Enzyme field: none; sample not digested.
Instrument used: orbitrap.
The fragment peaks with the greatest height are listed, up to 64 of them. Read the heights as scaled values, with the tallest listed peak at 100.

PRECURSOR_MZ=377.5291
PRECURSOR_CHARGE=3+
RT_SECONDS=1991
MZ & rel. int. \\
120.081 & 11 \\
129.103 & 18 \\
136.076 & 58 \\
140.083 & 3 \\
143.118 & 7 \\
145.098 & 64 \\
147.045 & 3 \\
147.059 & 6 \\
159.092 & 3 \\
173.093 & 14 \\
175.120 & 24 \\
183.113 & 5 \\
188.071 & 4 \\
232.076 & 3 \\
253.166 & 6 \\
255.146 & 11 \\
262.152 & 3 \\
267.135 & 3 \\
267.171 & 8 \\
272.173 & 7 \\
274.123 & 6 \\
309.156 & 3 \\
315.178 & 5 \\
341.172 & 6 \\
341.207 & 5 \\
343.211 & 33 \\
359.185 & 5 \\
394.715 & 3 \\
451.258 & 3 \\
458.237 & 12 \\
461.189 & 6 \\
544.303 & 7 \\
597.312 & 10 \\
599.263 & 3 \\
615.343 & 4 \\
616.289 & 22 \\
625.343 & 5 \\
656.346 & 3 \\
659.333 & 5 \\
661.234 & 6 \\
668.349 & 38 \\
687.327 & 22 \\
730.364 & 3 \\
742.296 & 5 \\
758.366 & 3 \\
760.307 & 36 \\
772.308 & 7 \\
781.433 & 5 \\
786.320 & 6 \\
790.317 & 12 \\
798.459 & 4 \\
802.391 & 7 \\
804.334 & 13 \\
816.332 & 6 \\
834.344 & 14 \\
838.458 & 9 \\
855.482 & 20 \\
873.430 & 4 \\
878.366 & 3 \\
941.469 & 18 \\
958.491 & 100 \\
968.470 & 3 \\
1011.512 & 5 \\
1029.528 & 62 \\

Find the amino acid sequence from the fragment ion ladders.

A precursor at m/z 377.5291 with charge 3+ means a neutral mass of 1129.565 Da.

y ions in order from the C-terminus, measured from water plus a proton (19.018):
y1 175.120: +156.102 = R
y2 272.173: +97.053 = P
y3 343.211: +71.038 = A
y4 458.237: +115.026 = D
y? 798.459: +340.222 = a gap, not read here
y? 855.482: +57.023 = G
y? 958.491: +103.009 = C
y? 1029.528: +71.037 = A
From the last y ion up to MH+: 101.04 = T

From these steps alone: TACG[340.222 Da]DAPR.

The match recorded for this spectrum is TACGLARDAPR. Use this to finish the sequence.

- LAR: calculated 340.222, observed 340.222
The peptide's calculated mass is 1129.566 Da.

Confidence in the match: very high
Assigned peaks:
- y1, 175.120
- y2, 272.173
- y3, 343.211
- y4, 458.237
- y7, 798.459
- y8, 855.482
- y9, 958.491
- y10, 1029.528
- b2, 173.093
- y2-NH3, 255.146
- y5-NH3, 597.312
- y6-NH3, 668.349
- y7-NH3, 781.433
- y8-NH3, 838.458
- y9-NH3, 941.469
- y10-H2O, 1011.512
- a2, 145.098
- int ACG, 232.076
- int CGL, 274.123